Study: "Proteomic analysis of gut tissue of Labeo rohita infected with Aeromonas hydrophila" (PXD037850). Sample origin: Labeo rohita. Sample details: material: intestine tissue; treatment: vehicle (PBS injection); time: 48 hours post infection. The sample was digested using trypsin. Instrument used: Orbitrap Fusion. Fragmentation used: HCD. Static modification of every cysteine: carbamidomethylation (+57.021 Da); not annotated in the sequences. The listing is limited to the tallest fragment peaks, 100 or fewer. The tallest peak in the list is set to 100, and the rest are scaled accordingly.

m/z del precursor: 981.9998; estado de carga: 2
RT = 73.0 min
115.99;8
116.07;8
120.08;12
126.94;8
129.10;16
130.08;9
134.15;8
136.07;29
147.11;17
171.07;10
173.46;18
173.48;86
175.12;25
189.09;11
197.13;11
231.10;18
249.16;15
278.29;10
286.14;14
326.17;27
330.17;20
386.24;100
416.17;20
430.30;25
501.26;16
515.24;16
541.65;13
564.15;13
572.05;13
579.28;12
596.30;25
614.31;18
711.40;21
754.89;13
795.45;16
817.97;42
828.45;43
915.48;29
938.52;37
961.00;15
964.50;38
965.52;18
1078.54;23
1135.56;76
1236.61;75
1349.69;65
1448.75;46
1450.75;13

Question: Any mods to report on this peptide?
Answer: No, none to report.

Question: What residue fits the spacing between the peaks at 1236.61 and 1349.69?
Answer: The two peaks differ by 113.08; this matches leucine or isoleucine (L/I), residue mass 113.08.

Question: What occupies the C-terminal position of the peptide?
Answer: The residue is lysine (K).

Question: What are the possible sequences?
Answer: GQTEVVITGYSPADDGLIK (90%)

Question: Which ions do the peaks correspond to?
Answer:
ion	m/z
y1-H2O+	129.10
y1-NH3+	130.08
Y immonium	136.07
y1+	147.11
int(TE)	231.10
int(DGL)	286.14
int(TEV)	330.17
b4+	416.17
y4+	430.30
b5+	515.24
b6-H2O+	596.30
b6+	614.31
b8+	828.45
y9+	915.48
y10+	1078.54
b11+	1135.56
y12+	1236.61
y13+	1349.69
y14+	1448.75

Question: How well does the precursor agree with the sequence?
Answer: Error -4.9 ppm vs. calculated m/z 982.0046.